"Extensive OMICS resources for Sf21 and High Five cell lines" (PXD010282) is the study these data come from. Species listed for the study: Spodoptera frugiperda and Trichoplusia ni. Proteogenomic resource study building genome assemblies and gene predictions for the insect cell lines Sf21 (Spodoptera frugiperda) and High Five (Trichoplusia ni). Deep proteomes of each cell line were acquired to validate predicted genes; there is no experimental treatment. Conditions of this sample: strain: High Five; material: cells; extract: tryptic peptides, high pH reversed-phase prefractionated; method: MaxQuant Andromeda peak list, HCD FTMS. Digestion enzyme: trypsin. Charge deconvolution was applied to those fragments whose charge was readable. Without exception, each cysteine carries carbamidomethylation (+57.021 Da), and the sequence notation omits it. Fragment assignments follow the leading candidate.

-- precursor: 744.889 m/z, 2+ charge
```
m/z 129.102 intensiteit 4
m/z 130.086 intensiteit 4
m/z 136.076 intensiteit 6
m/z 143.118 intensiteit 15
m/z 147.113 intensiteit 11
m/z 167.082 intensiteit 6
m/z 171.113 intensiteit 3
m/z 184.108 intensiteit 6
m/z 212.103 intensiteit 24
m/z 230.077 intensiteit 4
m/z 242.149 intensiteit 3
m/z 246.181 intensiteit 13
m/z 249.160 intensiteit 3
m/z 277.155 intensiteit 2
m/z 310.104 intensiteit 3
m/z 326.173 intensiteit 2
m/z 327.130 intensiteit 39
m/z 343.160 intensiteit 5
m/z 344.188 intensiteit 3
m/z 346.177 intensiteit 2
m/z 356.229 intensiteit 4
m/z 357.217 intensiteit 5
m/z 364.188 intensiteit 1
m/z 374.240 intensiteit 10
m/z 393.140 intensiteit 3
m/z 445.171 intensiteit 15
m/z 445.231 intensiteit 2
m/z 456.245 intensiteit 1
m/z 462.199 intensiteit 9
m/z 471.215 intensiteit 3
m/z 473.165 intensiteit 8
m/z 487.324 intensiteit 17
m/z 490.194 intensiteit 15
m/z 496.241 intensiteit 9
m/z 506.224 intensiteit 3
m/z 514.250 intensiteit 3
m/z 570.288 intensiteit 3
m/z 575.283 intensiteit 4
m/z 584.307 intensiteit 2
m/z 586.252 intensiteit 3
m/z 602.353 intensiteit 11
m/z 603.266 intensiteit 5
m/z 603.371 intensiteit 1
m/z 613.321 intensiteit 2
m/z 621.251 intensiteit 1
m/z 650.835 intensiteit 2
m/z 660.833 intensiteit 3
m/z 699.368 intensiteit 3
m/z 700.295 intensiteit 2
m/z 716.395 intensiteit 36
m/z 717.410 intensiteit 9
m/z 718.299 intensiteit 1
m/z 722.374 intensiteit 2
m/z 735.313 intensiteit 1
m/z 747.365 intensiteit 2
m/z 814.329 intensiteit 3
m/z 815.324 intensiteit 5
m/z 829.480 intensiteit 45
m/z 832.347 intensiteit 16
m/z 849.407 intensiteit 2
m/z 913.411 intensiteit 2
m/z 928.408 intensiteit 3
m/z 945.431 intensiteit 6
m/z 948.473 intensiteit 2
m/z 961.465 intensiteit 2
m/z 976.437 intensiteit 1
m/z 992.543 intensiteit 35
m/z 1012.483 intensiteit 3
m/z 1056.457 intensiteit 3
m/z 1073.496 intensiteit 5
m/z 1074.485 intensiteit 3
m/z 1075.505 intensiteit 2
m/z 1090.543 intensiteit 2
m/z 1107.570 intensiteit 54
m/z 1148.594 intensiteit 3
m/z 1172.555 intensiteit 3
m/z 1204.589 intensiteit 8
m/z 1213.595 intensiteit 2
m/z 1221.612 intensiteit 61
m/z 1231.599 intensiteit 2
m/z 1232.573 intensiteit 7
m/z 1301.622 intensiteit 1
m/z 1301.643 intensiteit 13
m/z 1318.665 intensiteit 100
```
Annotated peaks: y1 +K = 147.113 | y2 +V = 246.181 | y3 +Q = 374.240 | y4 +L = 487.324 | y5 +D = 602.353 | y6 +N = 716.395 | y7 +L = 829.480 | y8 +Y = 992.543 | y9 +D = 1107.570 | y10 +N = 1221.612 | y11 +P = 1318.665 | b2 +GL = 171.113 | y1-H2O = 129.102 | y1-NH3 = 130.086 | y3-H2O = 356.229 | y3-NH3 = 357.217 | y6-NH3 = 699.368 | y9-NH3 = 1090.543 | y10-NH3 = 1204.589 | y11-NH3 = 1301.643 | y11-H2O++ = 650.835 | a2 = 143.118 | PN-CO internal = 184.108 | PN internal = 212.103 | ND internal = 230.077 | LQ internal = 242.149 | YL-CO internal = 249.160 | YL internal = 277.155 | PND internal = 327.130 | LND internal = 343.160 | NDY internal = 393.140 | LNDL internal = 456.245 | PNDY internal = 490.194 | NDYL internal = 506.224 | imm. Y = 136.076
Best candidate: GLPNDYLNDLQVK (firm, 99%)
Modifications: none
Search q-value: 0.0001
Protein: MMS19 nucleotide excision repair protein (LOC113505769, A0A7E5WW46)
Position in protein: 70-82
Organism: Trichoplusia ni
Order not shown by the fragments: G1-L2